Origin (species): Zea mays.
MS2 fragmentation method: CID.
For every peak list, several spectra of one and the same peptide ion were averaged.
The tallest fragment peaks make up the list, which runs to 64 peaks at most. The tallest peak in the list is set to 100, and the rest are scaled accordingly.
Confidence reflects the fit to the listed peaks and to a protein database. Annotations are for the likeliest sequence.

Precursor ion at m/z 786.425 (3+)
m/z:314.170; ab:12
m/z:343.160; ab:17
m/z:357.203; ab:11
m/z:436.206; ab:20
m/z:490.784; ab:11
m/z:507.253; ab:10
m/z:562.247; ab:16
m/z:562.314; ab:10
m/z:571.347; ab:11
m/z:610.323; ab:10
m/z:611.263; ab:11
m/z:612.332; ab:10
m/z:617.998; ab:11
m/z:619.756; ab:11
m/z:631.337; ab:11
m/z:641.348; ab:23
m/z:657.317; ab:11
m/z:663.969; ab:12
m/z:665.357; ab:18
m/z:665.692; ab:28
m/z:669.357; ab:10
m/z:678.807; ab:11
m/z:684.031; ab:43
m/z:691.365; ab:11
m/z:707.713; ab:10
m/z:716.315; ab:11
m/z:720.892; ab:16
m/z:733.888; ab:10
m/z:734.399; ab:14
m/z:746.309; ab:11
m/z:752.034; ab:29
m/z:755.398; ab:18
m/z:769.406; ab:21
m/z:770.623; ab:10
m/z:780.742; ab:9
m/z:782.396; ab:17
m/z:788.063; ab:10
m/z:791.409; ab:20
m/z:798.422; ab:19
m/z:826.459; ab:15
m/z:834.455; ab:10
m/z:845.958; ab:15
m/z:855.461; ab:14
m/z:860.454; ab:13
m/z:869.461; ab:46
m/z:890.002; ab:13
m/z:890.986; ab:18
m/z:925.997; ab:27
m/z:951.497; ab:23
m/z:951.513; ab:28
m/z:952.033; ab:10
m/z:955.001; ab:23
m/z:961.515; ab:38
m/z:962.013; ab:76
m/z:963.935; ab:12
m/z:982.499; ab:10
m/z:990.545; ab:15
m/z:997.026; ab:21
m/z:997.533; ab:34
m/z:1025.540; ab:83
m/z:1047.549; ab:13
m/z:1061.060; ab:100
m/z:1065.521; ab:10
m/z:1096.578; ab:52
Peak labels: internal-EAL at 314.170, b4 at 343.160, y5 at 436.206, y6 at 507.253, b7 at 612.332, a8 at 641.348, b8 at 669.357, y8 at 691.365, precursor-NH3^3 at 780.742, b18-H2O^2 at 860.454, b18^2 at 869.461, b19^2 at 925.997, y20^2 at 951.513, b20^2 at 961.515, b20^2 13C at 962.013, b21^2 at 997.026, b21^2 13C at 997.533, b22^2 at 1025.540, b23^2 at 1061.060, b24^2 at 1096.578
Top candidate: AAEALGVGPVHLVLHDSALAAGAAF (prob. 99%)
Modified residues: none | Calculated mass: 2356.2539 Da | Bond coverage: 12 of 24 | Order not fixed by the main ion series: A1-A4, G6-V7, P9-S17